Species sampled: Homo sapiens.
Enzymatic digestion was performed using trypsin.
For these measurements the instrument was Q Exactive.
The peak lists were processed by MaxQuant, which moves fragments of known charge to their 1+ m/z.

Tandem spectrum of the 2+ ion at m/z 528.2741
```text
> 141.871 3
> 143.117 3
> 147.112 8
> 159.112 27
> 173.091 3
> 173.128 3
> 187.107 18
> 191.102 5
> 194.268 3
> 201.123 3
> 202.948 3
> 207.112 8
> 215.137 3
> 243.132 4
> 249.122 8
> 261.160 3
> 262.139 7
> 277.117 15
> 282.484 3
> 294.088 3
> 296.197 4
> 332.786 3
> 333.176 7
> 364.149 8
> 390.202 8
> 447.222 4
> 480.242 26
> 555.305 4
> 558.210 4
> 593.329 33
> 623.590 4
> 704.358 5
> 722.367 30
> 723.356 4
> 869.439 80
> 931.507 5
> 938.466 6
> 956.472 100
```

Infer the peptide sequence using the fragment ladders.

The neutral mass calculated from the precursor m/z 528.2741 and charge 2+ is 1054.534 Da.

y ions: C-terminus first, starting mass water plus a proton (19.018):
y1 147.112: +128.094 = K
y2 262.139: +115.027 = D
y3 333.176: +71.037 = A
y4 480.242: +147.066 = F
y5 593.329: +113.087 = L/I
y6 722.367: +129.038 = E
y7 869.439: +147.072 = F
y8 956.472: +87.033 = S
MH+ minus the last y ion: 99.07 = V

We match the spectrum to VSFELFADK, calculated mass 1054.534 Da. The steps do not tell L from I, so the letters chosen there are not shown by the ladders.

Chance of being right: 99%
Ion assignments: y(1) (147.112), y(2) (262.139), y(3) (333.176), y(4) (480.242), y(5) (593.329), y(6) (722.367), y(7) (869.439), y(8) (956.472), b(2) (187.107), y(6)-18 (704.358), y(8)-18 (938.466), a(2) (159.112), internal-EL-28 (215.137), internal-EL (243.132), internal-FE-28 (249.122), internal-LF (261.160), internal-FE (277.117), internal-SFE (364.149), internal-FEL (390.202), internal-LFAD (447.222)